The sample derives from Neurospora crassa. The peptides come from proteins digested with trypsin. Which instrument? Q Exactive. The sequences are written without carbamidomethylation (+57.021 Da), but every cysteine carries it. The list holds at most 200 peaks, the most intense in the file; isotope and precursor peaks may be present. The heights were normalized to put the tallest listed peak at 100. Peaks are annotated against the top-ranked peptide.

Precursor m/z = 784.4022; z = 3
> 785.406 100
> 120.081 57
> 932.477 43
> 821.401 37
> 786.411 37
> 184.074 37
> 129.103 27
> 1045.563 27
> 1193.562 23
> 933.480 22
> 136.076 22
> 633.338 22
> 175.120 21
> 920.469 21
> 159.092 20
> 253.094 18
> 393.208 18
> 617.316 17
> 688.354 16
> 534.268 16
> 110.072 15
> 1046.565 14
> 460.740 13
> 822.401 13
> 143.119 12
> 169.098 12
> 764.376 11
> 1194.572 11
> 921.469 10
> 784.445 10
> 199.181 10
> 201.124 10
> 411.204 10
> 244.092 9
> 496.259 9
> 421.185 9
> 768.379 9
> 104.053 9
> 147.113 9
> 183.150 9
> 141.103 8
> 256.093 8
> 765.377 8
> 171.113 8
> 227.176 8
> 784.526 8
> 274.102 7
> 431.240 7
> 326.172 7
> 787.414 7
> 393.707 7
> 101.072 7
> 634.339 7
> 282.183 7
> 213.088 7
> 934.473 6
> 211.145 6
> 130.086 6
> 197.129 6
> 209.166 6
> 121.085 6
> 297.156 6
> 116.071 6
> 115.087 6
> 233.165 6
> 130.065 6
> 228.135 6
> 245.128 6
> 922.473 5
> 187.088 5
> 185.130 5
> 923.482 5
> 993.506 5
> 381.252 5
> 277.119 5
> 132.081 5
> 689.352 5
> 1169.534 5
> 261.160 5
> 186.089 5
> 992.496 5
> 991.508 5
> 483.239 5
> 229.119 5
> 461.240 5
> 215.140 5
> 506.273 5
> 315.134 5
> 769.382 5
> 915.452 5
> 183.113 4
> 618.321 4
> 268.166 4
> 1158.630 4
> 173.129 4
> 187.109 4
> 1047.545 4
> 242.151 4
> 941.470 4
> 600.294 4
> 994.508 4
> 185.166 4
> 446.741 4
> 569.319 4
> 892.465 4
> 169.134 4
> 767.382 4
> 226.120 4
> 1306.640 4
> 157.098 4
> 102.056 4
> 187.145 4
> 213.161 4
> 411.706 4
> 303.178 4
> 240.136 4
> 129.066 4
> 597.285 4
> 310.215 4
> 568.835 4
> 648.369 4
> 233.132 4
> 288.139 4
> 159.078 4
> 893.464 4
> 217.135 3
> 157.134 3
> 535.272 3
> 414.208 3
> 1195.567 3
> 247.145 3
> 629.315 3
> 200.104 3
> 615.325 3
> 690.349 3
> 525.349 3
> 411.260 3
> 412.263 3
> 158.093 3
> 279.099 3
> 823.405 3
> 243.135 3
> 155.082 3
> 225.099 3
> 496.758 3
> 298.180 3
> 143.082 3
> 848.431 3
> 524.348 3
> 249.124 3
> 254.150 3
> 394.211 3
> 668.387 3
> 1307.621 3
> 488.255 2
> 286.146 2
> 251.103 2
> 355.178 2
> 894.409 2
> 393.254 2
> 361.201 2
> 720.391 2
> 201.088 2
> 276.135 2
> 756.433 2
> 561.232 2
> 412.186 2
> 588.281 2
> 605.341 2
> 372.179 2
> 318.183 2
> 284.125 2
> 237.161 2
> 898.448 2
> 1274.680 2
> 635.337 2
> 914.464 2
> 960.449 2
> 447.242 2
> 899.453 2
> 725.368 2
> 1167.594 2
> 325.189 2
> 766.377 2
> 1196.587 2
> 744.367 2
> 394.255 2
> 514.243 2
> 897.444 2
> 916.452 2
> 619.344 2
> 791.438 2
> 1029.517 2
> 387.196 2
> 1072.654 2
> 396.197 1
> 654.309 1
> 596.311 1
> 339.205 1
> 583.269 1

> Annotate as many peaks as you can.
* 101.072 = immonium Q
* 104.053 = immonium M
* 110.072 = immonium H
* 120.081 = immonium F
* 121.085 = immonium F isotope
* 129.103 = int(GV-28)
* 141.103 = int(PA-28)
* 143.119 = int(VA-28)
* 157.098 = int(GV)
* 157.134 = int(AL-28)
* 158.093 = y1-17
* 159.078 = int(AS)
* 159.092 = immonium W
* 169.098 = int(PA)
* 171.113 = int(VA)
* 175.120 = y1
* 185.130 = int(AL)
* 185.166 = int(LV-28)
* 199.181 = int(IL-28)
* 201.124 = int(DI-28)
* 213.161 = int(LV)
* 217.135 = int(FP-28)
* 225.099 = a2
* 227.176 = int(IL)
* 228.135 = int(GVA)
* 229.119 = int(DI)
* 233.165 = int(LF-28)
* 245.128 = int(FP)
* 253.094 = b2
* 256.093 = int(ASD-18)
* 261.160 = int(LF)
* 274.102 = int(ASD)
* 282.183 = int(PAL)
* 288.139 = int(VMG)
* 303.178 = y2
* 355.178 = int(PAW)
* 381.252 = int(PALV)
* 393.208 = y6^2
* 393.707 = y6^2 isotope
* 394.211 = y6^2 2nd isotope
* 411.204 = b8^2
* 411.706 = b8^2 isotope
* 414.208 = y3-17
* 421.185 = b4
* 431.240 = y3
* 460.740 = b9^2
* 461.240 = b9^2 isotope
* 483.239 = int(PAWQ)
* 496.259 = b10^2
* 496.758 = b10^2 isotope
* 506.273 = a5
* 514.243 = int(AWQQ)
* 534.268 = b5
* 535.272 = b5 isotope
* 588.281 = b12-18^2
* 597.285 = b12^2
* 600.294 = y4-17
* 605.341 = a6
* 615.325 = b6-18
* 617.316 = y4
* 618.321 = y4 isotope
* 633.338 = b6
* 634.339 = b6 isotope
* 635.337 = b6 2nd isotope
* 688.354 = y5
* 689.352 = y5 isotope
* 690.349 = y5 2nd isotope
* 764.376 = b7
* 765.377 = b7 isotope
* 766.377 = b7 2nd isotope
* 768.379 = y6-17
* 769.382 = y6-17 isotope
* 821.401 = b8
* 822.401 = b8 isotope
* 823.405 = b8 2nd isotope
* 915.452 = y7-17
* 916.452 = y7-17 isotope
* 920.469 = b9
* 921.469 = b9 isotope
* 922.473 = b9 2nd isotope
* 923.482 = b9 3rd isotope
* 932.477 = y7
* 933.480 = y7 isotope
* 991.508 = b10
* 1045.563 = y8
* 1046.565 = y8 isotope
* 1193.562 = b12
* 1194.572 = b12 isotope
* 1195.567 = b12 2nd isotope
* 1306.640 = b13

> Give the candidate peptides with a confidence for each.
DHPALVMGVASDILFPAWQQR, 99%